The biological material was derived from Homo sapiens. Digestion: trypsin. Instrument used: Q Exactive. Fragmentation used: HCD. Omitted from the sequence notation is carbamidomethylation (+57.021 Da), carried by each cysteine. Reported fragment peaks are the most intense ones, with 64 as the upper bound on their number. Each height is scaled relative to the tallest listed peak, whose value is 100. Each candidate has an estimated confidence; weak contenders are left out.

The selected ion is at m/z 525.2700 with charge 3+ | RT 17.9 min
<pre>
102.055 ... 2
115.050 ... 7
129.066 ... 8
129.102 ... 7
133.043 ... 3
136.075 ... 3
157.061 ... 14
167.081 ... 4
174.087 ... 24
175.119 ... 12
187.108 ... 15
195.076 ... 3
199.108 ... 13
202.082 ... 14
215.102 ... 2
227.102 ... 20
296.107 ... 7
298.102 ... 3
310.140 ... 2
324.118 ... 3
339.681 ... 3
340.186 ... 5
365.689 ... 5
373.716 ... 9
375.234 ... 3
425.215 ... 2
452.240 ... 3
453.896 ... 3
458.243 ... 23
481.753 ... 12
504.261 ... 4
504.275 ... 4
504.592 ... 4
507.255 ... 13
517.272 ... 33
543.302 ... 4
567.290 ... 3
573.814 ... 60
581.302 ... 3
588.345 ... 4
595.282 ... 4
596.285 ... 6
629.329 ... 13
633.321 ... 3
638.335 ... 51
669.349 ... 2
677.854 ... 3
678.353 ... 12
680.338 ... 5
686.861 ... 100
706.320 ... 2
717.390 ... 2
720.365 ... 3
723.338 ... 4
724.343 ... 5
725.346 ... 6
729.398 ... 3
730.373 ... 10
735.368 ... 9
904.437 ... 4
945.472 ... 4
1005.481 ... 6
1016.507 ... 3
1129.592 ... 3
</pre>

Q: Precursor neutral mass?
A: Taking the proton mass 1.00728 off the m/z and then multiplying by 3 gives 1572.788 Da.

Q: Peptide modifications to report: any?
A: No modification to report.

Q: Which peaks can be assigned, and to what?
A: imm E 102.055, a2 174.087, y1 175.119, SV internal 187.108, PE-CO internal 199.108, b2 202.082, PE internal 227.102, PEL internal 340.186, y6++ 373.716, y12+++ 458.243, y8++ 481.753, y9++ 517.272, y4-NH3 543.302, y10++ 573.814, y11-H2O++ 629.329, y11++ 638.335, y12-H2O++ 677.854, y12-NH3++ 678.353, y12++ 686.861, y6-NH3 729.398, y13++ 730.373, y8-NH3 945.472, y9-NH3 1016.507, y10-NH3 1129.592

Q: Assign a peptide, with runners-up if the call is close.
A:
1) NSPELASESVTQRR, 99%